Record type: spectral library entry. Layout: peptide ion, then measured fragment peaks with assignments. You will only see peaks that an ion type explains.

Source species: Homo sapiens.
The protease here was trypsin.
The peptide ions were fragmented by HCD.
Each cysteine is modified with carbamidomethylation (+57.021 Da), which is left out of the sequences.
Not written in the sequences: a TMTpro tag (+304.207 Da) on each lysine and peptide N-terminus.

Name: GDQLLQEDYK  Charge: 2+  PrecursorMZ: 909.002
136.075 7 Y immonium
242.150 7 int. QL
305.215 54 whole tag
362.236 17 b1
451.321 78 y1
477.264 92 b2
577.327 17 a3
605.322 82 b3
614.383 89 y2
690.410 42 a4
718.406 100 b4
729.413 36 y3
803.495 15 a5
831.489 79 b5
840.438 8 y4-H2O
858.451 37 y4
900.490 12 precursor-NH3^2
931.558 7 a6
959.547 40 b6
968.510 8 y5-H2O
969.485 20 y5-NH3
986.508 42 y5
1060.599 6 a7
1088.595 25 b7
1099.598 33 y6
1203.618 63 b8
1212.692 6 y7
1323.720 9 y8-NH3
1338.684 7 a9
1340.737 14 y8
1366.680 14 b9
Confidence: 0.99

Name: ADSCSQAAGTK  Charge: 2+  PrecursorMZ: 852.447
305.216 32 whole tag
348.258 19 a1
376.253 45 b1
451.322 51 y1
491.279 93 b2
552.368 30 y2
578.311 32 b3
609.390 100 y3
680.425 72 y4
710.349 16 a4
738.339 26 b4
751.462 50 y5
825.374 31 b5
925.434 19 a6
935.415 13 b6-H2O
953.435 97 b6
966.556 23 y7
996.470 17 a7
1024.467 93 b7
1095.500 81 b8
1152.533 19 b9
1213.621 32 y9
1253.574 19 b10
1328.630 17 y10
Confidence: 0.99

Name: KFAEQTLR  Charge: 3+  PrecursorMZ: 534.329
120.081 10 F immonium
158.092 19 y1-NH3
175.119 100 y1
288.203 11 y2
305.215 20 whole tag
442.797 12 b2^2
478.316 16 b3^2
517.308 35 y4
542.838 30 b4^2
606.867 36 b5^2
648.884 10 b6-NH3^2
657.393 12 b6^2
717.387 15 y6
864.456 36 y7
Confidence: 0.99

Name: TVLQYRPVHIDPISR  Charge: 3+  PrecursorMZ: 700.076
110.071 10 H immonium
112.087 2 R-NH3 immonium
136.075 3 Y immonium
158.092 2 y1-NH3
175.119 13 y1
183.149 5 int. PI-CO
211.144 3 int. PI
245.124 4 y2-NH3
262.151 2 y2
298.176 1 int. PIS
305.216 2 whole tag
366.177 1 int. HID
406.264 2 b1
419.231 1 y7^2
454.277 4 y4-H2O
455.259 5 y4-NH3
472.287 100 y4
505.331 4 b2
533.323 3 b6^2
562.297 2 int. PVHID
587.312 2 y5
618.416 4 b3
631.383 3 b8^2
694.401 2 precursor-NH3^3
746.473 4 b4
805.454 2 b11-NH3^2
813.968 24 b11^2
837.456 2 y7
909.533 1 b5
1033.577 8 y9
1048.612 2 b6-NH3
Confidence: 0.99

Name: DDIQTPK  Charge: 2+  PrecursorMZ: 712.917
305.216 18 whole tag
392.251 4 a1
420.243 18 b1
451.321 85 y1
535.269 62 b2
548.374 100 y2
620.361 4 a3
631.415 3 y3-H2O
648.354 22 b3
649.422 22 y3
703.911 6 precursor-H2O^2
748.418 8 a4
759.467 3 y4-H2O
760.456 7 y4-NH3
776.412 48 b4
777.482 8 y4
849.464 9 a5
859.449 14 b5-H2O
877.459 34 b5
890.564 10 y5
974.515 2 b6
1005.589 5 y6
Confidence: 0.99